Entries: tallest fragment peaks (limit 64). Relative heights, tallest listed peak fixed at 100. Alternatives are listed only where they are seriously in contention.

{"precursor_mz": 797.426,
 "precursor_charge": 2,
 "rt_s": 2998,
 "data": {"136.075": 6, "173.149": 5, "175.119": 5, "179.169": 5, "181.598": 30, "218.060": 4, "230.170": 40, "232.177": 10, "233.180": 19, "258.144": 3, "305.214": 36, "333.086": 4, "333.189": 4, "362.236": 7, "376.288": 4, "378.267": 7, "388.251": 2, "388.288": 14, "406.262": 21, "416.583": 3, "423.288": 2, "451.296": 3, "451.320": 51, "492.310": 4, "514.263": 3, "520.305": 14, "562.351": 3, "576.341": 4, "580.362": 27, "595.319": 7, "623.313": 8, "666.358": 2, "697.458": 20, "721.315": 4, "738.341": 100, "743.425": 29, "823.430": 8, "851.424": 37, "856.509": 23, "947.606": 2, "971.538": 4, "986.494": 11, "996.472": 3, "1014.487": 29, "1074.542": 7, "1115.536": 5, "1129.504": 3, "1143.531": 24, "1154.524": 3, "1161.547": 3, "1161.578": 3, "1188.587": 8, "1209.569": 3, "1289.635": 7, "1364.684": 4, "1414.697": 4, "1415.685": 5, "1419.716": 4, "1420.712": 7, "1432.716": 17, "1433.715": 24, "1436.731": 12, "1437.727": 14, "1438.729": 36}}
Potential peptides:
1. (tmtpro)-TNCDLYEK(tmtpro), secure
Protein's organism: Mus musculus; Observed mass: 1592.837 Da
Explained peaks: y1 +K(tmtpro) 451.320, y2 +E 580.362, y3 +Y 743.425, y4 +L 856.509, y5 +D 971.538, y6 +C 1074.542, y7 +N 1188.587, b1 +(tmtpro)-T 406.262, b2 +N 520.305, b3 +C 623.313, b4 +D 738.341, b5 +L 851.424, b6 +Y 1014.487, b7 +E 1143.531, y2-H2O 562.351, b4-NH3 721.315, b6-H2O 996.472, a1 378.267, a2 492.310, a3 595.319, a5 823.430, a6 986.494, a7 1115.536, NC internal 218.060, NCD internal 333.086, imm. Y 136.075, tag ion 305.214

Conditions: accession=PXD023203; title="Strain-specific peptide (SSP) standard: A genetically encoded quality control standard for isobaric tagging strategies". The material is from Mus musculus. A TMTpro 16-plex reference sample built from liver proteomes of eight genetically divergent mouse strains serves as a standard to measure reporter-ion interference, using peptides carrying strain-specific missense variants. The same mixed standard was injected in triplicate with three acquisition methods (high-resolution MS2, SPS-MS3, real-time-search MS3), each with and without FAIMS ion mobility. Recorded for this sample: material: liver; mixed channels: liver from 8 mouse strains (129S1/SvImJ, A/J, C57BL/6J, CAST/EiJ, NOD/ShiLtJ, NZO/HlLtJ, PWK/PhJ, WSB/EiJ). For digestion, trypsin was used. Instrument: Orbitrap Eclipse; fragmentation: HCD.